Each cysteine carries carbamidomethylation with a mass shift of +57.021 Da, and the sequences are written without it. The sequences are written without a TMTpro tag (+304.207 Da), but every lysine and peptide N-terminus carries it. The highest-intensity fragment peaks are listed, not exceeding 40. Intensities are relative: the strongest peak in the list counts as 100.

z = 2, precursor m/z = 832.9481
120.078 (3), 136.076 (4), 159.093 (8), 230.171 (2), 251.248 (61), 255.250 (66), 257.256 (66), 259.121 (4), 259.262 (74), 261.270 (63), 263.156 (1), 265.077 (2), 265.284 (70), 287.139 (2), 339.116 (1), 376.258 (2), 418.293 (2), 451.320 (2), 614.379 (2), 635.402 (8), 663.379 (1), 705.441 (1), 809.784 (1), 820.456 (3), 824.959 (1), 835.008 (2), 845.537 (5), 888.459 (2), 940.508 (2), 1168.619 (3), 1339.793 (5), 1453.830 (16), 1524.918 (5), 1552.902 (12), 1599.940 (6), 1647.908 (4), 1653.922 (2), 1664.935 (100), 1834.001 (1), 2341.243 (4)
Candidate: LFCYYYK
P(correct): 90%
Runners-up: -
Monoisotopic mass: 1663.8929 Da; Precursor error: -6.8 ppm; Bond coverage: 5 of 6; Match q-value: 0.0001
Explained peaks:
451.320 → y1
614.379 → y2
940.508 → y4
418.293 → b1
888.459 → b4
120.078 → Imm-F
136.076 → Imm-Y

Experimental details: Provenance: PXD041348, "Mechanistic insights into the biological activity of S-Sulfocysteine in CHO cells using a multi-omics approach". The sample was obtained from Cricetulus griseus. Experimental condition: run type: fraction series; strain: CHO-K1 GS; material: cells; extract: tryptic peptides, high pH reversed-phase fraction; fraction: fraction 4. Cleaved with trypsin. The mass spectrometer was timsTOF Pro.